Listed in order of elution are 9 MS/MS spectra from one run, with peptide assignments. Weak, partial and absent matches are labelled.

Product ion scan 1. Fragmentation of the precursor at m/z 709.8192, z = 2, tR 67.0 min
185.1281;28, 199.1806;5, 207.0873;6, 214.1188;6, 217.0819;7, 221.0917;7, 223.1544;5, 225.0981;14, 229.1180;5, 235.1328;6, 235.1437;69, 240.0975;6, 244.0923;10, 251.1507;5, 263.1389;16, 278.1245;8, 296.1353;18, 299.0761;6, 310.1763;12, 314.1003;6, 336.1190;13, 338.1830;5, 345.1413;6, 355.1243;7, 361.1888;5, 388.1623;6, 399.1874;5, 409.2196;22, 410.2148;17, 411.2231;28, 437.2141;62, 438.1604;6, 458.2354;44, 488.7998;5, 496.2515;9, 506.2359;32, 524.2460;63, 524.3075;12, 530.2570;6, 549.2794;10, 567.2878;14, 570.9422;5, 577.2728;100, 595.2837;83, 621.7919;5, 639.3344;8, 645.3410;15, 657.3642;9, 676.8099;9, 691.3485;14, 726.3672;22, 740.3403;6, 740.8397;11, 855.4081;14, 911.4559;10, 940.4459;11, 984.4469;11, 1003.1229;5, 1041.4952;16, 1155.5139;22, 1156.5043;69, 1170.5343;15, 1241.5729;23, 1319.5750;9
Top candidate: unknown

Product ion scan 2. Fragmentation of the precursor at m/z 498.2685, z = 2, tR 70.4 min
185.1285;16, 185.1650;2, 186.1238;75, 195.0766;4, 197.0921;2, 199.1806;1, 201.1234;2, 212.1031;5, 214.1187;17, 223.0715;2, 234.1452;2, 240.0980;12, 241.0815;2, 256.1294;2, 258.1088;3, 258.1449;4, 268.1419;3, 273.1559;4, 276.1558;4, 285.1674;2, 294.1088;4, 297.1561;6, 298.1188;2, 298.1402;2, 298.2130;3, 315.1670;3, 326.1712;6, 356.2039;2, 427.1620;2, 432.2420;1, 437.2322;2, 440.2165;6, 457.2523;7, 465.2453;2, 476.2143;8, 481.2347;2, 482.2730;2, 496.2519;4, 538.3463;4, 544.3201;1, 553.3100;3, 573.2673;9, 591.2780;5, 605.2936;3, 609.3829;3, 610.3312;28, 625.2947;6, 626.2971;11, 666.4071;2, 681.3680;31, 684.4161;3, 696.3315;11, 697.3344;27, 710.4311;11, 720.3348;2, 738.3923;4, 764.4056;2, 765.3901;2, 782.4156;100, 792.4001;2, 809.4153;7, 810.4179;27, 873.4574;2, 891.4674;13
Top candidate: no confident match
Part of the spectrum fits: AIIAESYAR, 2+, precursor 497.27. Ions: b(2) 185.13, b(3) 298.21, y(4) 496.25, y(5) 625.29, y(6) 696.33, y(7) 809.42

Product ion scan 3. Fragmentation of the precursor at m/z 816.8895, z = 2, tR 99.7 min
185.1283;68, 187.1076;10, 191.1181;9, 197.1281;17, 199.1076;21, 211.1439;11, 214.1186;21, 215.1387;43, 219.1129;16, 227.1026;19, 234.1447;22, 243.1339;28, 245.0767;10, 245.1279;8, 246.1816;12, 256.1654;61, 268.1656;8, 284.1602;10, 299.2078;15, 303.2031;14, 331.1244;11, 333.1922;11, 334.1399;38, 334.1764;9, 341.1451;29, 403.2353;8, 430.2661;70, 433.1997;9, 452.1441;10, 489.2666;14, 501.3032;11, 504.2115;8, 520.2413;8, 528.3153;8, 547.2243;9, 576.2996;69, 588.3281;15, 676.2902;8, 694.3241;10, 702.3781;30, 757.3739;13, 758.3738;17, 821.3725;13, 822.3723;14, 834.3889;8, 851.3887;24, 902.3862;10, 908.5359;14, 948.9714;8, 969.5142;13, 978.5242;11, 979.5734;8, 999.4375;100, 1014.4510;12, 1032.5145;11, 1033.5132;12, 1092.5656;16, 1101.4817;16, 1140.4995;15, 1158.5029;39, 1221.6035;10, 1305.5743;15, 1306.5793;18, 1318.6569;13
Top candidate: unidentified
Part of the spectrum fits: ELAPENYINSAPVSK, 2+, precursor 816.42. Ions: y(2) 234.14, b(2) 243.13, y(4) 430.27, y(5) 501.30, y(7) 702.38, y(9) 978.52, y(10) 1092.57, y(11) 1221.60, y(12) 1318.66

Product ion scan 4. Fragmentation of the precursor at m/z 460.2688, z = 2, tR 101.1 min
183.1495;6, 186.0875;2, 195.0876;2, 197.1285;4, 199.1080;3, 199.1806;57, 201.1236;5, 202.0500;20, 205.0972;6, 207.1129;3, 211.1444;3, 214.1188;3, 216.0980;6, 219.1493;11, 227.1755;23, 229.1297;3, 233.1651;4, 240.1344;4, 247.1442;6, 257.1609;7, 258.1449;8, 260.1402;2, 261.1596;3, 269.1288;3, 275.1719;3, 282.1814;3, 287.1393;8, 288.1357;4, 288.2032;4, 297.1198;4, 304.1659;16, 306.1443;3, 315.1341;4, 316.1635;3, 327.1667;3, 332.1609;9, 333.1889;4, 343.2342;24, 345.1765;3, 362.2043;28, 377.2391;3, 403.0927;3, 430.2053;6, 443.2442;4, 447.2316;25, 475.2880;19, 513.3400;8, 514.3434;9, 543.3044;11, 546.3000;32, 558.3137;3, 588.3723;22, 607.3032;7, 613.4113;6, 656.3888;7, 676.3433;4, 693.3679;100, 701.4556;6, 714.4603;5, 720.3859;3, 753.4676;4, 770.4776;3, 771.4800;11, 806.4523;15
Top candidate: no peptide assigned

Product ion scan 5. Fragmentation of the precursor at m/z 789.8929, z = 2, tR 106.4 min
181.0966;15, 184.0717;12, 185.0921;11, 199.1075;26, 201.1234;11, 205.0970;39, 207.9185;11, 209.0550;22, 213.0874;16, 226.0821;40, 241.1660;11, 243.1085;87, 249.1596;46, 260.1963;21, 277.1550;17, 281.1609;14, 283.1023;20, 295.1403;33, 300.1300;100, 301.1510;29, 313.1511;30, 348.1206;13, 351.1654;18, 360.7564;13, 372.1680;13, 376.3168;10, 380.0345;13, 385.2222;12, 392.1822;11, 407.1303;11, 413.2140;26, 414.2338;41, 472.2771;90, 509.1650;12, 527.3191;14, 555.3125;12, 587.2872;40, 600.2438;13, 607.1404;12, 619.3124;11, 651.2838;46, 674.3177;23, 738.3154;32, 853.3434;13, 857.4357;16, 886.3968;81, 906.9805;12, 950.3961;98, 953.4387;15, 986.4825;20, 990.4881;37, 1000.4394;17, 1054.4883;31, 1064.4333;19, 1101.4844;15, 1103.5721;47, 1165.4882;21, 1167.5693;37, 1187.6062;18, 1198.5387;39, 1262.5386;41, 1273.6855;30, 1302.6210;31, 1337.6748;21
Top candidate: none found
Part of the spectrum fits: NQGIITGNYM[Oxidation]PDLK, 2+, precursor 790.39. Ions: b(2) 243.11, y(2) 260.20, b(3) 300.13, b(4) 413.21, y(4) 472.28, y(5) 619.31, y(8) 953.44, y(9) 1054.49, y(10) 1167.57, y(12) 1337.67

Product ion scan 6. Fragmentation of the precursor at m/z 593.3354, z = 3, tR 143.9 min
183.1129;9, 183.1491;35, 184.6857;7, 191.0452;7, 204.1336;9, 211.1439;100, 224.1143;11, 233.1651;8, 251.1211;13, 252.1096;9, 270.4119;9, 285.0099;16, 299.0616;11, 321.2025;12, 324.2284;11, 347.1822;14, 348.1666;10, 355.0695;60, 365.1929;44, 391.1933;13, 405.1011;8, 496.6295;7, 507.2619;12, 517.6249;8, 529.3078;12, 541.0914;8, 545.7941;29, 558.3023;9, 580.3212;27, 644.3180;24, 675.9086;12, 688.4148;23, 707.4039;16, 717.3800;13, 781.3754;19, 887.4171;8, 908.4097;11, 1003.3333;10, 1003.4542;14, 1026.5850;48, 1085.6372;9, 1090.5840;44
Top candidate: unassigned

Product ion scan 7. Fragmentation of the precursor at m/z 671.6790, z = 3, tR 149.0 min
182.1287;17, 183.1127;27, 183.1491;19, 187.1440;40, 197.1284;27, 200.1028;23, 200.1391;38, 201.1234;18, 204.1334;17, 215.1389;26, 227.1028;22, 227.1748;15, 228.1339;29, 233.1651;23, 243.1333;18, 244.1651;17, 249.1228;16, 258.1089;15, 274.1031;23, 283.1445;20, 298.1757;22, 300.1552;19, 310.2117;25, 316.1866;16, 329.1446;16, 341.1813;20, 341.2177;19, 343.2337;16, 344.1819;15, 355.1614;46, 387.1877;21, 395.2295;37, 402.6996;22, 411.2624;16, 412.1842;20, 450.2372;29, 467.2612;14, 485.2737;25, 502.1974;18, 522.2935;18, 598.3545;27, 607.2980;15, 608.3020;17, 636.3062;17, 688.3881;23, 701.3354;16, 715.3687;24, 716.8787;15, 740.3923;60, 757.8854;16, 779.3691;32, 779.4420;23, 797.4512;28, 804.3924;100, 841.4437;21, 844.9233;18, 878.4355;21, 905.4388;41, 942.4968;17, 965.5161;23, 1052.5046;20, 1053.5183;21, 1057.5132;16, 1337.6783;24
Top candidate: unassigned
Part of the spectrum fits: QVLSGIAQYFTPEQM[Oxidation]VGK, 3+, precursor 671.34. Ions: y(2) 204.13, b(2) 228.13, b(3) 341.22, y(4) 450.24, b(5) 485.27, b(6) 598.35, b(8) 797.45, y(7) 804.39, y(8) 905.44, y(9) 1052.50

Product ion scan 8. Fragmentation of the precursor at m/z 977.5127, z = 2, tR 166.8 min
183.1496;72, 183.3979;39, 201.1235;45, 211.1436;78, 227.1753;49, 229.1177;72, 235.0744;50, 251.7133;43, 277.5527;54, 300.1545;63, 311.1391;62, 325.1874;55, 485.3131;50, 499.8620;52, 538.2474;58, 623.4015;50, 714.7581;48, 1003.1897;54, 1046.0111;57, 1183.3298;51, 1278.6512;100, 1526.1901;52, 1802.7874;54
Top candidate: no peptide assigned

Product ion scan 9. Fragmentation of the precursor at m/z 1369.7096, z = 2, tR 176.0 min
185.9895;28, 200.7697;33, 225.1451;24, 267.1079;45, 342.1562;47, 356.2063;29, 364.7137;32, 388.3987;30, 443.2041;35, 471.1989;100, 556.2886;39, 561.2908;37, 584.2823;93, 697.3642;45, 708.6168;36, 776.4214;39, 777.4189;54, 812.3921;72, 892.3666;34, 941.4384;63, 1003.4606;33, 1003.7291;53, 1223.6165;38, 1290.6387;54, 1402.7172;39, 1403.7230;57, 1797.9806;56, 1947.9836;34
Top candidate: unidentified

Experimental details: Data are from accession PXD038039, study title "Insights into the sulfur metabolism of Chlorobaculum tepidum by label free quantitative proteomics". Sample origin: Chlorobaculum tepidum TLS. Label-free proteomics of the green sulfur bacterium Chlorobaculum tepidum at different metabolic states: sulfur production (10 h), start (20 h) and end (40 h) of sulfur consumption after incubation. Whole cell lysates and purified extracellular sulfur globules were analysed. Sample details: material: whole cell lysate; time: 40 hours post incubation. Peptides were produced with trypsin as the protease. The method of fragmentation was HCD.